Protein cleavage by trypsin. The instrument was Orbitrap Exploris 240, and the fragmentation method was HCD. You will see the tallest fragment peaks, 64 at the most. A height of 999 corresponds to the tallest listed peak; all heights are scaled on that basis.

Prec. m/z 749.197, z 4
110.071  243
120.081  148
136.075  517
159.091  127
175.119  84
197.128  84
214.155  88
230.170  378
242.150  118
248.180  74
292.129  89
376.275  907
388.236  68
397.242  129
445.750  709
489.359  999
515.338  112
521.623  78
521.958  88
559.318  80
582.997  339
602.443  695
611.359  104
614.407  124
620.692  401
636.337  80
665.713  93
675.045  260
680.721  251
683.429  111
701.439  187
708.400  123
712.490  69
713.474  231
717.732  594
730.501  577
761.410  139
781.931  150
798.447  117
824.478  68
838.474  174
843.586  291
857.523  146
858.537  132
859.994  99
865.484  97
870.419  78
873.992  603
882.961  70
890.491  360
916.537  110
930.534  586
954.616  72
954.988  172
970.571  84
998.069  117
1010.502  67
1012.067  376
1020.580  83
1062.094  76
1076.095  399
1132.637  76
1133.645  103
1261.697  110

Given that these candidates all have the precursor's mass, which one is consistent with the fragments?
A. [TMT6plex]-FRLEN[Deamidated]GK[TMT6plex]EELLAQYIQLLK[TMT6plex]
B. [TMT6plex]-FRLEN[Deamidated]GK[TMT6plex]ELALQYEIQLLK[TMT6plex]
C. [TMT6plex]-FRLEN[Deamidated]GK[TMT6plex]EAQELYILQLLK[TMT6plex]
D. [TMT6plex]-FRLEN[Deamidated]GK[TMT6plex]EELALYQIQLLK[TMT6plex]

Choice D ([TMT6plex]-FRLEN[Deamidated]GK[TMT6plex]EELALYQIQLLK[TMT6plex]).

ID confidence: 99%
Peak identities:
F immonium	120.081
Y immonium	136.075
int(QI-CO)	214.155
cleaved tag	230.170
int(QI)	242.150
int(YQ)	292.129
y1	376.275
b4^2	388.236
b5^2	445.750
y2	489.359
b9^3	521.623
b9^3 13C	521.958
b10^3	559.318
b11^3	582.997
y3	602.443
b12^3	620.692
b13^3	675.045
b8-H2O^2	708.400
y4-H2O	712.490
y4-NH3	713.474
b14^3	717.732
y4	730.501
b9^2	781.931
b10^2	838.474
y5	843.586
b11-NH3^2	865.484
b11^2	873.992
b5	890.491
b12^2	930.534
y6-NH3	954.616
b13^2	1012.067
b14^2	1076.095
b15^2	1132.637